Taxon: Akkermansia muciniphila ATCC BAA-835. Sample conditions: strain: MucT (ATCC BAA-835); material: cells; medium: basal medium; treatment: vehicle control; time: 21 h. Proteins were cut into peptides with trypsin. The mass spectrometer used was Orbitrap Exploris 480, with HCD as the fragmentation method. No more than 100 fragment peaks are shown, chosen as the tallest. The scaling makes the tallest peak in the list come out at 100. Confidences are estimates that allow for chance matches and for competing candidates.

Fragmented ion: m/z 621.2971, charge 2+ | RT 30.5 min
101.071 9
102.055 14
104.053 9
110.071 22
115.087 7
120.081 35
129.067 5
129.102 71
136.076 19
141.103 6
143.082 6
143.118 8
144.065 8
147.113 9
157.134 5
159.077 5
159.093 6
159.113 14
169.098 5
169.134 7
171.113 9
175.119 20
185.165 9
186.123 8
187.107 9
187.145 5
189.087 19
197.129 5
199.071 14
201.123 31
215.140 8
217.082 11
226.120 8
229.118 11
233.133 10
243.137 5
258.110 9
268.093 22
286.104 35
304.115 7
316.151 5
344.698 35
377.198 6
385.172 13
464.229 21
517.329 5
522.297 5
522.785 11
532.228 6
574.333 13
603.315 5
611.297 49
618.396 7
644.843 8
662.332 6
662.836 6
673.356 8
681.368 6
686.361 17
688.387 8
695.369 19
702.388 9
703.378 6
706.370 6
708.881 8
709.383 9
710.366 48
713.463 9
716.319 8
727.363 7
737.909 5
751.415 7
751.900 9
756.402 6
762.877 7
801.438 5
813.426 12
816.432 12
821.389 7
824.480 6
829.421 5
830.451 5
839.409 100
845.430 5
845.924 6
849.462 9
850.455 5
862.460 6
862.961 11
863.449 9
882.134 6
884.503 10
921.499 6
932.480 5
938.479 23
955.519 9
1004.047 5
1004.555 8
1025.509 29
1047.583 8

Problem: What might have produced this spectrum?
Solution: DTSVEVFSAMR
Conf.: 0.99

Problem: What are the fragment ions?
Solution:
- 102.055: imm. E
- 104.053: imm. M
- 120.081: imm. F
- 175.119: y1
- 189.087: a2
- 199.071: b2-H2O
- 217.082: b2
- 286.104: b3-H2O
- 304.115: b3
- 316.151: int. SVE
- 377.198: y3
- 385.172: b4-H2O
- 464.229: y4
- 532.228: b5
- 611.297: y5
- 710.366: y6
- 839.409: y7
- 938.479: y8
- 1025.509: y9

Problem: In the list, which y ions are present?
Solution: y1, y3, y4, y5, y6, y7, y8 and y9.

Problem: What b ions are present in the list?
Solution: b2, b3 and b5.

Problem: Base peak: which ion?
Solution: The peak at m/z 839.409 comes from y7, that is, the last 7 residues (EVFSAMR), charge 1+.

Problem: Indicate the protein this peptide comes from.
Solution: GTPase Der (der, B2UMV5), residues 254 to 264.